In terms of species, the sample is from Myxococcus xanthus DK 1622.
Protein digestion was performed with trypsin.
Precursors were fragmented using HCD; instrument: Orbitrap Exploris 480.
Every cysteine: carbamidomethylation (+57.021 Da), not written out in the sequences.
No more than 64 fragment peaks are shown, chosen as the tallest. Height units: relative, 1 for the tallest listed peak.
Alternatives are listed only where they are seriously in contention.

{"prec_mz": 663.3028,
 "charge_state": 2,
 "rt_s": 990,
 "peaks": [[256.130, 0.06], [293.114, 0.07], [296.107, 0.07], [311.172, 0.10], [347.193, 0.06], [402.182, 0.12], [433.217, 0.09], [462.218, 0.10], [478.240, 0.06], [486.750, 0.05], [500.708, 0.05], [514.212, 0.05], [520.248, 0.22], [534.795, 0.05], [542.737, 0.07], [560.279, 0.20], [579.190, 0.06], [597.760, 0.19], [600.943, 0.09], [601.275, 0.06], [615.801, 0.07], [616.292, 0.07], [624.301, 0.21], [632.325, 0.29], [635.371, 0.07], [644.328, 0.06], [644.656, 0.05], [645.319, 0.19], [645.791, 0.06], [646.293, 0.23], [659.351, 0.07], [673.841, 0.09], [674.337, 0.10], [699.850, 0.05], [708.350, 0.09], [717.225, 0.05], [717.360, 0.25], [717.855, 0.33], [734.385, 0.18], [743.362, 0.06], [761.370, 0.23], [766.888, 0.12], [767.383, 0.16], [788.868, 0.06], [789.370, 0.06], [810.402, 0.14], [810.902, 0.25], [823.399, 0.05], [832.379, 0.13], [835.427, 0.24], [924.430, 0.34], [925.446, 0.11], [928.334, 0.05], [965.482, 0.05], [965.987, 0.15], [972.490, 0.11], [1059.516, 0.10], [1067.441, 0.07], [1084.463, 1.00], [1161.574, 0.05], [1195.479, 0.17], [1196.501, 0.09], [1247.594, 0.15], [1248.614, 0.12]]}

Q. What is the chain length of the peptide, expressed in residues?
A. It has 11 residues.

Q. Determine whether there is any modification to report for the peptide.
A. No, none.

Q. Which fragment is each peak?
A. 1084.463 y9, 924.430 y8, 632.325 y6, 761.370 y7, 597.760 y10-H2O++, 402.182 b3, 462.218 y4, 542.737 y9++, 1067.441 y9-NH3, 743.362 y7-H2O, 347.193 y3

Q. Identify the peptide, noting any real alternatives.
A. LQCYEGLDEAK (99%)